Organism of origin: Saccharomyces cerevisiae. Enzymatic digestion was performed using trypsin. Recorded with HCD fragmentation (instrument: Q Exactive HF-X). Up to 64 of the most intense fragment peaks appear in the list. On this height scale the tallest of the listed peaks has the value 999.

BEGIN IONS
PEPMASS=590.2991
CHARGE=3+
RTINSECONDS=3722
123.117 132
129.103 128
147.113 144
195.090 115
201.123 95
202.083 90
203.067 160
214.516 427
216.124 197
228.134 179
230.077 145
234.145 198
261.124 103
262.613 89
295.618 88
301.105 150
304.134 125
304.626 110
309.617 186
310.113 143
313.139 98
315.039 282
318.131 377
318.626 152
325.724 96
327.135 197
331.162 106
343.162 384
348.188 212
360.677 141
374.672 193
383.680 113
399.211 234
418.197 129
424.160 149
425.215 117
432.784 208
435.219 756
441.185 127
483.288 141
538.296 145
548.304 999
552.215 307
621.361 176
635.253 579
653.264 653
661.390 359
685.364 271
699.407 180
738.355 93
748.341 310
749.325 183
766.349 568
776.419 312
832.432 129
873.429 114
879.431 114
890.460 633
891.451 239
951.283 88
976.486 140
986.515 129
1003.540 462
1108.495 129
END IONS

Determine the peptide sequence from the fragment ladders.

In neutral form, the 3+ precursor at m/z 590.2991 has a mass of 1767.875 Da.

With water plus a proton (19.018) as the starting point, the y ladder from the C-terminus reads:
y1 147.113: +128.095 = K
y2 234.145: +87.032 = S
y3 348.188: +114.043 = N
y4 435.219: +87.031 = S
y5 548.304: +113.085 = L/I
y6 661.390: +113.086 = L/I
y7 776.419: +115.029 = D
y8 890.460: +114.041 = N
y9 1003.540: +113.080 = L/I
Delta mass, final y ion to intact peptide (MH+): 765.34 = a gap that this step does not resolve

b series, reading in from the N-terminus, initial value a proton (1.007):
b2 195.090: +194.083 = possibly G + H
b3 310.113: +115.023 = D
b4 424.160: +114.047 = N
b5 552.215: +128.055 = Q
b6 653.264: +101.049 = T
b7 766.349: +113.085 = L/I
b8 879.431: +113.082 = L/I
b10 1108.495: +229.064 = possibly D + N

These singly charged ions give only part of the sequence: [gap 194.083]DNQTLLNDLLSNSK. L is written for L/I.

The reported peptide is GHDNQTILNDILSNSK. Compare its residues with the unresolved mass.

GH weighs 194.080, for the gap of 194.083.
Total: 1767.875 Da calculated, 1767.875 Da from the precursor.

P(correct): 0.99
Annotated peaks: 548.304 (y5), 435.219 (y4), 653.264 (b6), 890.460 (y8), 635.253 (b6-H2O), 766.349 (b7), 1003.540 (y9), 343.162 (int LND), 318.131 (b6-H2O²⁺), 661.390 (y6), 776.419 (y7), 748.341 (b7-H2O), 552.215 (b5), 348.188 (y3), 234.145 (y2), 327.135 (b6²⁺), 374.672 (b7-H2O²⁺), 749.325 (b7-NH3), 228.134 (int LN), 318.626 (b6-NH3²⁺), 424.160 (b4), 230.077 (int DN), 147.113 (y1), 310.113 (b3), 418.197 (y4-NH3), 1108.495 (b10), 986.515 (y9-NH3), 129.103 (y1-H2O), 195.090 (b2), 873.429 (y8-NH3), 879.431 (b8), 383.680 (b7²⁺), 331.162 (y3-NH3), 201.123 (int LS), 738.355 (a7), 202.083 (int SN)